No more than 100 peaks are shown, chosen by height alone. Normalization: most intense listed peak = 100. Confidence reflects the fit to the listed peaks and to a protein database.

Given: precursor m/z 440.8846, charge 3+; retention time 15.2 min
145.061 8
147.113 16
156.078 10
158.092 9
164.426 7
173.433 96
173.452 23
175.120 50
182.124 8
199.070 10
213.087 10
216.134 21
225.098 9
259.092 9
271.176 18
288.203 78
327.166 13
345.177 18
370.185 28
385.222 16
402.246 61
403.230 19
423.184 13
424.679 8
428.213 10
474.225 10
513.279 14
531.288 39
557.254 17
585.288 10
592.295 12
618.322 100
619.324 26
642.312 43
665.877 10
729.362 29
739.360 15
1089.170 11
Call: SKEETQSENLR - confident, 99%
Modified residues: none
Molecular formula: C52H89N17O23
Monoisotopic mass: 1319.6317 Da
Error: +0.2 ppm
Explained intensity: 55%
Backbone bonds with an ion: 8 of 10
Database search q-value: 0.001
Protein: GTP diphosphokinase (relA, Q183H8)
Residues: 112-122
Fragment ions: 158.092 [y1-NH3]; 175.120 [y1]; 216.134 [b2]; 259.092 [int. EE]; 271.176 [y2-NH3]; 288.203 [y2]; 327.166 [b3-H2O]; 345.177 [b3]; 385.222 [y3-NH3]; 402.246 [y3]; 474.225 [b4]; 513.279 [y4-H2O]; 531.288 [y4]; 557.254 [b5-H2O]; 618.322 [y5]; 619.324 [y5 isotope]

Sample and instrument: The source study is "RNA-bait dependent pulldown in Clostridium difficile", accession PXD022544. Source organism: Clostridioides difficile 630. Experimental condition: strain: 630; material: cell lysate; extract: RNA-bait pull-down eluate (streptavidin beads). Proteins were digested with trypsin. Fragmentation: HCD; instrument: Orbitrap Fusion.